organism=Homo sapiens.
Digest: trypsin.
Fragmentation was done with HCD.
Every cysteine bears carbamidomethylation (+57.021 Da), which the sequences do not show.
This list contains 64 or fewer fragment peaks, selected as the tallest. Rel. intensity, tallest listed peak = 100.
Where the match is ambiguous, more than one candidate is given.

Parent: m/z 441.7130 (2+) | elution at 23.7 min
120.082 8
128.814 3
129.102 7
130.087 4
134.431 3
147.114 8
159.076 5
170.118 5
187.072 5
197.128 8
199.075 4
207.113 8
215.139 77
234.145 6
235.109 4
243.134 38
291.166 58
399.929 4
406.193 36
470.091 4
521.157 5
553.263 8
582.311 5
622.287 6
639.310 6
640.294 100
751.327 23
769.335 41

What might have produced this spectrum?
{"LESFN[Deamidated]GSK": "99%"}

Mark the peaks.
120.082 = imm(F); 129.102 = y1-H2O; 130.087 = y1-NH3; 147.114 = y1; 207.113 = SF-CO internal; 215.139 = a2; 234.145 = y2; 235.109 = SF internal; 243.134 = b2; 291.166 = y3; 406.193 = y4; 553.263 = y5; 622.287 = y6-H2O; 640.294 = y6; 751.327 = y7-H2O; 769.335 = y7

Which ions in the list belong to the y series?
y1, y2, y3, y4, y5, y6 and y7.